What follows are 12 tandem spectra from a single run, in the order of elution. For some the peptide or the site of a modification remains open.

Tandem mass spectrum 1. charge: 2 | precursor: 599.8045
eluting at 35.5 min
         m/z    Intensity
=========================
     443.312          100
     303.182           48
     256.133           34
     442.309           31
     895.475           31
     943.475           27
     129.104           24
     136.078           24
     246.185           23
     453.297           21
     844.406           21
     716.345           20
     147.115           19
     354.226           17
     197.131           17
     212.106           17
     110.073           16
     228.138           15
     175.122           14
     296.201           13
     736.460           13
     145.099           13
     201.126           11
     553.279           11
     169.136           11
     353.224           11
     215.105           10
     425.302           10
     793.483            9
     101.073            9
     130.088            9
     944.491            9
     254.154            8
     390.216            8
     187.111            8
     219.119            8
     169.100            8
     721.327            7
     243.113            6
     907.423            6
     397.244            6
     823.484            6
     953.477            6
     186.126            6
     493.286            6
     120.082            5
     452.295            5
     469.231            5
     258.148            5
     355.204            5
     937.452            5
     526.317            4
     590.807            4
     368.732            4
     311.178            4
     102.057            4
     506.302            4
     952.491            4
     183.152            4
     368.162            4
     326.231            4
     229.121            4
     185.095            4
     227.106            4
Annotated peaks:
175.12 → y1
390.22 → y4
553.28 → y5
716.35 → y6
844.41 → y7
943.48 → y8
256.13 → b2
355.20 → b3
228.14 → a2
101.07 → imm. Q
136.08 → imm. Y
Proposed sequence: (+26)-TQVQYYGTGR
Conf.: leaning

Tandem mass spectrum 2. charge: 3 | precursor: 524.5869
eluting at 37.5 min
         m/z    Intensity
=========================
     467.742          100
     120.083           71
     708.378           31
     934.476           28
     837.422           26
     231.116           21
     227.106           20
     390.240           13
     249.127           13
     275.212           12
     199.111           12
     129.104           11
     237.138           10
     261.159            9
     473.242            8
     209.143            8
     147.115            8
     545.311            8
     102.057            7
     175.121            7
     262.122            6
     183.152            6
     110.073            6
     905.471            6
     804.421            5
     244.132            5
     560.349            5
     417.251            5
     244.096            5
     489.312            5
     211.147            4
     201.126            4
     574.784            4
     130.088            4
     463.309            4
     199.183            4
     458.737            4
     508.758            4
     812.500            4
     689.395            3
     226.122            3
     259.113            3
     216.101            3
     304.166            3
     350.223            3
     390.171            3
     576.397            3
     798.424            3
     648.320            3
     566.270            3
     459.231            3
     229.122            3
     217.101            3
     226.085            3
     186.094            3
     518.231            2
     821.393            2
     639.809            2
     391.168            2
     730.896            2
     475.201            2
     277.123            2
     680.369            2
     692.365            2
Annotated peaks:
147.12 → y1
275.21 → y2
390.24 → y3
489.31 → y4
560.35 → y5
689.40 → y6
804.42 → y7
905.47 → y8
574.78 → y10++
648.32 → y11++
277.12 → b2
129.10 → y1-H2O
130.09 → y1-NH3
508.76 → y9-H2O++
566.27 → y10-NH3++
639.81 → y11-NH3++
259.11 → b2-H2O
102.06 → a1
249.13 → a2
391.17 → int FNE
120.08 → imm. F
Proposed sequence: EFFNETDEAVN(deam)KK
Conf.: confident
Calculated mass: 1570.7151 Da

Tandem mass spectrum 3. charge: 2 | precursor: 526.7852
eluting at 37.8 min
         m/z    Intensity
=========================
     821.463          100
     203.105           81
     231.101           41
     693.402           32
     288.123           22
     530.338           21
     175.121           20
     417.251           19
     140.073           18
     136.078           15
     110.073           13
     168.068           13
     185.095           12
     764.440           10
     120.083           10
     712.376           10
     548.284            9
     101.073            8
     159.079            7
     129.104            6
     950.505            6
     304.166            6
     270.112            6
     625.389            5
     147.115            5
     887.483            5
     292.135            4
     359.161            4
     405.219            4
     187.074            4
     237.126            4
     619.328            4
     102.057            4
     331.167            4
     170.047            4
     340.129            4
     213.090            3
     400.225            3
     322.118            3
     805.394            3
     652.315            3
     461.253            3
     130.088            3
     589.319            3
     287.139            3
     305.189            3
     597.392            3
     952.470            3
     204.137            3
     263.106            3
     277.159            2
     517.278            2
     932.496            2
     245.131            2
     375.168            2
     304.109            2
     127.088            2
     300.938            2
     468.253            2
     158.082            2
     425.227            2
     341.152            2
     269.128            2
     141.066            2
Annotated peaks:
175.12 → y1
304.17 → y2
417.25 → y3
530.34 → y4
693.40 → y5
764.44 → y6
821.46 → y7
950.51 → y8
231.10 → b2
288.12 → b3
359.16 → b4
287.14 → y2-NH3
400.23 → y3-NH3
932.50 → y8-H2O
213.09 → b2-H2O
270.11 → b3-H2O
341.15 → b4-H2O
203.11 → a2
331.17 → a4
517.28 → precursor-H2O++
159.08 → int EG-CO
187.07 → int EG
277.16 → int YI
292.14 → int GAY
405.22 → int GAYI
102.06 → imm. E
136.08 → imm. Y
Proposed sequence: TEGAYIIER at M+1
Conf.: confident
Calculated mass: 1050.5346 Da

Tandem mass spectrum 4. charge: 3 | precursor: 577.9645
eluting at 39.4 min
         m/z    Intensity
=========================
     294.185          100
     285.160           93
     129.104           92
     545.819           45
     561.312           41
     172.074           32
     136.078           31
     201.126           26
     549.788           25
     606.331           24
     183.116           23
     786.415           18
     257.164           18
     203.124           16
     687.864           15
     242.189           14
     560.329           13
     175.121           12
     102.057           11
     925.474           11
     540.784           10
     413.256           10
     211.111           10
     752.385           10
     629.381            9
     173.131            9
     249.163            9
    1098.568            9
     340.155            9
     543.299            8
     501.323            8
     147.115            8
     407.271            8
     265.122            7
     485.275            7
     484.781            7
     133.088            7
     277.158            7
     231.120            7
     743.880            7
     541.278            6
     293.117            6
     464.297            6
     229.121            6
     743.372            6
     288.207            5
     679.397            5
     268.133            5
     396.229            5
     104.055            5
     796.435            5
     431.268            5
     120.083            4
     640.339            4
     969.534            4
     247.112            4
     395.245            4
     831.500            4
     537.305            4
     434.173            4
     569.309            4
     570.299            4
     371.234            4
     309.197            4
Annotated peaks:
175.12 → y1
288.21 → y2
501.32 → y4
629.38 → y5
1098.57 → y9
549.79 → y9++
606.33 → y10++
687.86 → y11++
752.39 → y12++
229.12 → b2
540.78 → y9-H2O++
541.28 → y9-NH3++
211.11 → b2-H2O
340.16 → b3-H2O
102.06 → a1
201.13 → a2
136.08 → imm. Y
Proposed sequence: EVEYIED(-h2o)DKQNVIR
Conf.: tentative
Other contenders: EVEYIEDD(-h2o)KQNVIR, tentative

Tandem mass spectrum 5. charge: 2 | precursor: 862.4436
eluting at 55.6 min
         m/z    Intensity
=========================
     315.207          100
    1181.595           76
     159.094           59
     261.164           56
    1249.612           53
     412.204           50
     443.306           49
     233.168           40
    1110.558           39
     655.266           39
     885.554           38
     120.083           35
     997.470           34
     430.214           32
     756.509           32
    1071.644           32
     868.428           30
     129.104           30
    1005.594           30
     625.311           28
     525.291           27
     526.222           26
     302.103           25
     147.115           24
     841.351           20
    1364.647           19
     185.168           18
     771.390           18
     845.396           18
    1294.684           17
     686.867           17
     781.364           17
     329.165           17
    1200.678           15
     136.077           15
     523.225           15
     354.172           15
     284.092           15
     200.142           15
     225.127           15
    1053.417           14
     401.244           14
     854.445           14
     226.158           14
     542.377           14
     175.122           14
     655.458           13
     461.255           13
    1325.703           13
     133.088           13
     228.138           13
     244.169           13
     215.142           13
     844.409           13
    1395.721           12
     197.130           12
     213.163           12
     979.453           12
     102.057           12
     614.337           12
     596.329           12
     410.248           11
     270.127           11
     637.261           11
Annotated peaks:
175.12 → y1
461.26 → y4
771.39 → y6
1249.61 → y10
625.31 → y10++
261.16 → b2
233.17 → a2
120.08 → imm. F
136.08 → imm. Y
Proposed sequence: IFVDPH(ox)IDYFTANR
Conf.: doubtful
Other contenders: IFVDP(ox)HIDYFTANR, doubtful

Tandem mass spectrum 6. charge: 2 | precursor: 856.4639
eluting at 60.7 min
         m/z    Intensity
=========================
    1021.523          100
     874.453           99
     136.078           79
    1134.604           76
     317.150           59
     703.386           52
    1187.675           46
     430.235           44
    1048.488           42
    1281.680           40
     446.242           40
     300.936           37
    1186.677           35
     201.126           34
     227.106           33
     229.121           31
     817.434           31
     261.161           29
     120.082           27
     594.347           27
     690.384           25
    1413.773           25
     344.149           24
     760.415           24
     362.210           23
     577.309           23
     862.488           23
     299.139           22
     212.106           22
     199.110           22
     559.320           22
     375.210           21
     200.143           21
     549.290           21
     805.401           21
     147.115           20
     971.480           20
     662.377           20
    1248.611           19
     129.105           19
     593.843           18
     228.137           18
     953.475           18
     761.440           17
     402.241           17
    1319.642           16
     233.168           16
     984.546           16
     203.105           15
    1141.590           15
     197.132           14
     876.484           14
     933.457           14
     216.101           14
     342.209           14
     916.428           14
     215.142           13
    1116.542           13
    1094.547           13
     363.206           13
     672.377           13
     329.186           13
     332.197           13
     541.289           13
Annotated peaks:
147.12 → y1
261.16 → y2
362.21 → y3
703.39 → y6
760.42 → y7
817.43 → y8
874.45 → y9
1021.52 → y10
1134.60 → y11
1281.68 → y12
203.11 → b2
317.15 → b3
430.24 → b4
577.31 → b5
690.38 → b6
129.11 → y1-H2O
299.14 → b3-H2O
672.38 → b6-H2O
402.24 → a4
212.11 → int GGP
329.19 → int TNL
375.21 → int NLF
120.08 → imm. F
Proposed sequence: TTNLFLFGGGPPFTNK at M+1
Conf.: confident
Calculated mass: 1709.8777 Da

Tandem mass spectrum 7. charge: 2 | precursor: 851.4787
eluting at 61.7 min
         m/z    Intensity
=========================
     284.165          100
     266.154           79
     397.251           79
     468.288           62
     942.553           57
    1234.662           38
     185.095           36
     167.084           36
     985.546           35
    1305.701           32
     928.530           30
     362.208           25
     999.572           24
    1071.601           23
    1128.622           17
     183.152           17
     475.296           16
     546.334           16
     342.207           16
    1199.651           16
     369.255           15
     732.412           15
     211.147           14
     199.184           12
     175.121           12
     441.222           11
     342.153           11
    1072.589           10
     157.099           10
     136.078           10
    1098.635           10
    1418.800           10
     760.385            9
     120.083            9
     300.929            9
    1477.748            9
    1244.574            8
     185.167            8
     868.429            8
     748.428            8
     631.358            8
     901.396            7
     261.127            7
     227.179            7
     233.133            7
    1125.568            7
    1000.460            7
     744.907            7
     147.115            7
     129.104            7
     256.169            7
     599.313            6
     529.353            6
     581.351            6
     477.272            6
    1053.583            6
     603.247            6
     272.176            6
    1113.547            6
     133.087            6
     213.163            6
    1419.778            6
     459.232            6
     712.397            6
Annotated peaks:
147.12 → y1
362.21 → y4
475.30 → y5
546.33 → y6
732.41 → y7
942.55 → y9
1071.60 → y10
1234.66 → y11
1305.70 → y12
1418.80 → y13
185.10 → b2
284.17 → b3
397.25 → b4
468.29 → b5
631.36 → b6
129.10 → y1-H2O
1053.58 → y10-H2O
167.08 → b2-H2O
266.15 → b3-H2O
157.10 → a2
256.17 → a3
369.26 → a4
183.15 → int PI-CO
185.17 → int VI-CO
211.15 → int PI
213.16 → int VI
581.35 → int PIWAI
136.08 → imm. Y
Proposed sequence: (+26)-ASVIAYEPIWAIGTGK
Conf.: fairly confident
Calculated mass: 1700.9138 Da

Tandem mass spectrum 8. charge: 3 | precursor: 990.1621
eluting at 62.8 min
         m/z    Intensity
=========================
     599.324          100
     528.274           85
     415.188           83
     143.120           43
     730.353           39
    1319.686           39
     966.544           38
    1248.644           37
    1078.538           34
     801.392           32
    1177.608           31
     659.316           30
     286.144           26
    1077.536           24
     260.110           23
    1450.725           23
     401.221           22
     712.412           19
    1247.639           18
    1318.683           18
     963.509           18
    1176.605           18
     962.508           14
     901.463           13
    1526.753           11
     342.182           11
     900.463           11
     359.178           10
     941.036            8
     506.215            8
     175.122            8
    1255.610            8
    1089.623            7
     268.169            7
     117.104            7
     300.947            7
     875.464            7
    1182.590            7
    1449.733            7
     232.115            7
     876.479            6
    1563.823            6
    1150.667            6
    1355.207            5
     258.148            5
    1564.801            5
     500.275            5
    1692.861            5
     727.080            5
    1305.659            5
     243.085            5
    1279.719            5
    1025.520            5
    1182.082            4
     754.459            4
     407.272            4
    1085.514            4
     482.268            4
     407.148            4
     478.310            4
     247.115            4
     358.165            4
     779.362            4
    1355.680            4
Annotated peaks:
407.27 → y3
478.31 → y4
754.46 → y6
966.54 → y8
1150.67 → y10
1279.72 → y11
1182.08 → y20++
260.11 → b2
359.18 → b3
506.22 → b4
779.36 → b13++
232.12 → a2
1182.59 → y20++ iso1
Proposed sequence: VC(cam)VM(ox)VNSLMHNQQMEAIPDYLAFLK at M+1
Conf.: leaning
Other contenders: VC(cam)VM(ox)VNSLMHN(deam)QQMEAIPDYLAFLK, doubtful

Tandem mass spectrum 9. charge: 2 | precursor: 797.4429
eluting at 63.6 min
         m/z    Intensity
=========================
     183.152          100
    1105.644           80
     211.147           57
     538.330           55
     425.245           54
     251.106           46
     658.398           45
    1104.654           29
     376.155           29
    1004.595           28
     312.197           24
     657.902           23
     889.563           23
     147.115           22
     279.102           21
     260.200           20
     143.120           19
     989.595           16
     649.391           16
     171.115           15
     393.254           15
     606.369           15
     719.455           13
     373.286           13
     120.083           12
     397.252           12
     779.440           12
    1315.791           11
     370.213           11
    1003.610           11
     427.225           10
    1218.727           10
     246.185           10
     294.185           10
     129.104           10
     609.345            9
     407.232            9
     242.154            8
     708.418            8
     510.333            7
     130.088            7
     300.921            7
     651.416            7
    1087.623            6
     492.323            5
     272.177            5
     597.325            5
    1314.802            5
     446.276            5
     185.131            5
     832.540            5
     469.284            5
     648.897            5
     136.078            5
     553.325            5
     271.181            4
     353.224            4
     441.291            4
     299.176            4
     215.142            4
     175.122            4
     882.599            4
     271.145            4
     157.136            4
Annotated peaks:
147.12 → y1
246.19 → y2
393.25 → y3
492.32 → y4
606.37 → y5
719.46 → y6
832.54 → y7
889.56 → y8
1004.60 → y9
1105.64 → y10
553.33 → y10++
1218.73 → y11
1315.79 → y12
658.40 → y12++
279.10 → b2
376.16 → b3
129.10 → y1-H2O
130.09 → y1-NH3
1087.62 → y10-H2O
649.39 → y12-H2O++
251.11 → a2
294.19 → int PIT-H2O
312.20 → int PIT
427.23 → int PITN(deam)
120.08 → imm. F
136.08 → imm. Y
Proposed sequence: DYPITN(deam)GLINVFVK
Conf.: confident
Calculated mass: 1592.8450 Da

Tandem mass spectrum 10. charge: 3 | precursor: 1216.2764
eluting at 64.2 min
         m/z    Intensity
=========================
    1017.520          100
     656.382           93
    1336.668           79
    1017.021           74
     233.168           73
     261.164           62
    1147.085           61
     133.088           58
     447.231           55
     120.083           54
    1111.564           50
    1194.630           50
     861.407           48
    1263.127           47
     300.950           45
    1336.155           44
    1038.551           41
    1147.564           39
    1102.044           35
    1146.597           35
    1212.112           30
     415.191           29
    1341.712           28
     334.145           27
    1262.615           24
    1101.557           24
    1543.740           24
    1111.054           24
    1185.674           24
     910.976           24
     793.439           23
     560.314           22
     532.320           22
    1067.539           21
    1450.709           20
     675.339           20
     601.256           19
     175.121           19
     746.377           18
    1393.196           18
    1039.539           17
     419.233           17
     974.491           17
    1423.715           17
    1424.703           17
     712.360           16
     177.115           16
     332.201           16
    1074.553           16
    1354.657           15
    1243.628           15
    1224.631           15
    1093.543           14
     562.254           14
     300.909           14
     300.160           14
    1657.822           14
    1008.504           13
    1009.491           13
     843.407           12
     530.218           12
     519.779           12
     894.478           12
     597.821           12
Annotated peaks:
175.12 → y1
656.38 → y6
793.44 → y7
894.48 → y8
1038.55 → y10
519.78 → y10++
1194.63 → y12
597.82 → y12++
1423.72 → y14
712.36 → y14++
910.98 → y18++
1017.02 → y20++
1067.54 → y21++
1111.05 → y22++
1146.60 → y23++
1212.11 → y24++
1262.62 → y25++
1336.16 → y26++
261.16 → b2
332.20 → b3
447.23 → b4
560.31 → b5
675.34 → b6
746.38 → b7
861.41 → b8
974.49 → b9
1424.70 → b13
1543.74 → b30++
1008.50 → y20-NH3++
1102.04 → y22-H2O++
843.41 → b8-H2O
233.17 → a2
419.23 → a4
532.32 → a5
300.16 → int ADL
334.15 → int FAD
120.08 → imm. F
1017.52 → y20++ iso1
1111.56 → y22++ iso1
1263.13 → y25++ iso1
1336.67 → y26++ iso1
Proposed sequence: LFADLDADIFTMASTPDGLNINDGVGSTHPEALAR at M+2
Conf.: confident
Calculated mass: 3643.7464 Da

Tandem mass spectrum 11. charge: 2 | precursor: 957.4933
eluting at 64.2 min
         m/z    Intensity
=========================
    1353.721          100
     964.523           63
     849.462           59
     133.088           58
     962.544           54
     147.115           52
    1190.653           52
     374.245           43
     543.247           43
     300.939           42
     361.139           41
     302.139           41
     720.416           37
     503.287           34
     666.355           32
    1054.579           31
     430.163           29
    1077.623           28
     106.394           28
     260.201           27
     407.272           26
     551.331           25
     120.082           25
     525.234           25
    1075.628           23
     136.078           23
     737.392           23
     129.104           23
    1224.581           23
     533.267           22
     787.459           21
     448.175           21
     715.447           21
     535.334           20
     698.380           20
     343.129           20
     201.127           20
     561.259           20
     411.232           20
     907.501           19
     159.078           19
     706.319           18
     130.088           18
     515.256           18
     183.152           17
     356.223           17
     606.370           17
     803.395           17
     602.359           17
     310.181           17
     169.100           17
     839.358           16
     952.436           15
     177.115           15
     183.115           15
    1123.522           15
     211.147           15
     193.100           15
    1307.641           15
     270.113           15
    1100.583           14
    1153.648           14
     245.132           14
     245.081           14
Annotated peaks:
147.12 → y1
260.20 → y2
407.27 → y3
535.33 → y4
606.37 → y5
720.42 → y6
849.46 → y7
962.54 → y8
1075.63 → y9
1190.65 → y10
1353.72 → y11
159.08 → b2
361.14 → b4
448.18 → b5
561.26 → b6
839.36 → b8
952.44 → b9
129.10 → y1-H2O
130.09 → y1-NH3
343.13 → b4-H2O
430.16 → b5-H2O
543.25 → b6-H2O
706.32 → b7-H2O
533.27 → a6
183.12 → int SI-H2O
201.13 → int SI
356.22 → int LIE
120.08 → imm. F
136.08 → imm. Y
Proposed sequence: TGSDSIYDLIENAQFIK
Conf.: confident
Calculated mass: 1912.9418 Da

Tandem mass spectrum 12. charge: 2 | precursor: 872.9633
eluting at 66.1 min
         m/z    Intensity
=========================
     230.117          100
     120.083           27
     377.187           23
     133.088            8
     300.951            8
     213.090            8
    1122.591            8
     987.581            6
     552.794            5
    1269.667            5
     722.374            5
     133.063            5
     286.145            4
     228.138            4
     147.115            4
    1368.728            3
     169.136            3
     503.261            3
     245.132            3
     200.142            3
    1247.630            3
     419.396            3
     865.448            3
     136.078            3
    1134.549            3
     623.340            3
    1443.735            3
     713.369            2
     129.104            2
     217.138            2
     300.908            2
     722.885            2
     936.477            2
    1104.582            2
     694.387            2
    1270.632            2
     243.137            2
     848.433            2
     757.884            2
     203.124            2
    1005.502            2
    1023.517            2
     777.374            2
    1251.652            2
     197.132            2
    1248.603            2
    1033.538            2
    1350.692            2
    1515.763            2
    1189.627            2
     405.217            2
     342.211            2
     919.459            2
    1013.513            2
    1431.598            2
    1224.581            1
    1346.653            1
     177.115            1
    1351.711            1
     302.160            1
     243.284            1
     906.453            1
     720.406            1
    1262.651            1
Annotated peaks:
133.06 → y1
230.12 → y2
377.19 → y3
722.37 → y6
694.39 → b7
865.45 → b9
936.48 → b10
1023.52 → b11
1122.59 → b12
1269.67 → b13
1368.73 → b14
1515.76 → b15
213.09 → y2-NH3
1033.54 → y10-H2O
1443.74 → y14-H2O
848.43 → b9-NH3
919.46 → b10-NH3
1005.50 → b11-H2O
1104.58 → b12-H2O
1251.65 → b13-H2O
1350.69 → b14-H2O
1351.71 → b14-NH3
217.14 → int FP-CO
245.13 → int FP
405.22 → int ASVF
120.08 → imm. F
Proposed sequence: APDSPLLGNASVFVFPN
Conf.: confident
Calculated mass: 1743.8832 Da

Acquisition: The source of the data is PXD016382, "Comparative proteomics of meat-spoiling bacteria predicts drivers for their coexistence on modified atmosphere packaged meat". Recorded for this sample: material: bacterial cells; medium: meat simulation medium; time: exponential growth phase. The proteins had been digested by trypsin. Setup: Q Exactive HF-X, HCD.